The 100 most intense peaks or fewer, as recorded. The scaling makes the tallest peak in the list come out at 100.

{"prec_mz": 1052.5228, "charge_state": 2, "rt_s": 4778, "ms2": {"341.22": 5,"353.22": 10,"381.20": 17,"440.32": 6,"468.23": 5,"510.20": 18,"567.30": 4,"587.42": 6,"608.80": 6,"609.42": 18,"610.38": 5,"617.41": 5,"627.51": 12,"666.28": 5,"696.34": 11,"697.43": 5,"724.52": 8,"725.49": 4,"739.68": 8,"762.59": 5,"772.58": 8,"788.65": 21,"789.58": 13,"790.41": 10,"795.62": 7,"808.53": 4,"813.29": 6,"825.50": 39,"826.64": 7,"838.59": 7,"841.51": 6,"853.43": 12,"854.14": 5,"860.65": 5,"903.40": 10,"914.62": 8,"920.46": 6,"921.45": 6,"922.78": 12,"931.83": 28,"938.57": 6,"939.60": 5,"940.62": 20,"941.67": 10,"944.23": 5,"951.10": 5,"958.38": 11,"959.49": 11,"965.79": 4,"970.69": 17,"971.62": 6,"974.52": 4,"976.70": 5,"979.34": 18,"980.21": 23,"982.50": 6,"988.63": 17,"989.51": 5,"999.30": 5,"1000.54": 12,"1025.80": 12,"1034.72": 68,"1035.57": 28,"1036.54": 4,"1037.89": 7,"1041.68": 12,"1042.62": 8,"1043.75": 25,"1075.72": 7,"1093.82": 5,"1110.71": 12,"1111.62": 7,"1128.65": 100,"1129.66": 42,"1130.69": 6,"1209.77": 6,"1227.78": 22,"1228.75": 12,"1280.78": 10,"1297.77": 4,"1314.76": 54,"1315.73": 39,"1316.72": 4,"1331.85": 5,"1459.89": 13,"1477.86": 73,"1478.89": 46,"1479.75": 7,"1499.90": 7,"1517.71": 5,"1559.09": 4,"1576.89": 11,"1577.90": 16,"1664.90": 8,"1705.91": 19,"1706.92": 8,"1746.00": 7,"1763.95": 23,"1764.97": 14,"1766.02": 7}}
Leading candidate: ELGVEVYSVSTDTHFVH[Carbamidomethyl]K
Probability correct: 75%
Also possible: none found
Fragment annotation: y2 +H[Carbamidomethyl]K = 341.22 | y3 +V = 440.32 | y4 +F = 587.42 | y5 +H = 724.52 | y6 +T = 825.50 | y7 +D = 940.62 | y8 +T = 1041.68 | y9 +S = 1128.65 | y10 +V = 1227.78 | y11 +S = 1314.76 | y12 +Y = 1477.86 | y13 +V = 1576.89 | y14 +E = 1705.91 | y14^2 = 853.43 | y15^2 +V = 903.40 | y16^2 +G = 931.83 | b6 = 627.51 | b9 +YSV = 976.70 | b14 = 1517.71 | b15 +F = 1664.90 | b16 +V = 1763.95 | y6-NH3 = 808.53 | y9-H2O = 1110.71 | y10-H2O = 1209.77 | y11-NH3 = 1297.77 | y12-H2O = 1459.89 | y16-H2O^2 = 922.78 | b4-H2O = 381.20 | b6-H2O = 609.42 | b7-H2O = 772.58 | b14-H2O = 1499.90 | b16-H2O = 1746.00 | a7 = 762.59 | prec-H2O^2 = 1043.75 | y5 M+1 = 725.49 | y6 M+1 = 826.64 | y7 M+1 = 941.67 | y8 M+1 = 1042.62 | y9 M+1 = 1129.66 | y10 M+1 = 1228.75 | y11 M+1 = 1315.73 | y12 M+1 = 1478.89 | y14 M+1 = 1706.92 | b16 M+1 = 1764.97

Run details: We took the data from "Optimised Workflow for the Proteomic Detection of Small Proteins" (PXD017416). The biological source of the sample is Bacillus subtilis subsp. subtilis str. 168. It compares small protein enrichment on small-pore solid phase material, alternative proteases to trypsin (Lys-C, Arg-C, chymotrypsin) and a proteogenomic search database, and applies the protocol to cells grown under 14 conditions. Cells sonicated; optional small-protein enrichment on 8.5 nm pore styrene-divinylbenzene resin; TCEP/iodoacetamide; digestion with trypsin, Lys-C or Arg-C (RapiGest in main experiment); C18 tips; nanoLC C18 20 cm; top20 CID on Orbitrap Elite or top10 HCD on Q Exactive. Sample conditions: strain: 168 trp+; material: cells; extract: trypsin digest; method: LTQ Orbitrap Elite, CID. Protease used: trypsin. For these spectra the fragmentation method was CID. The fragment scans are low resolution (about ±0.5 m/z).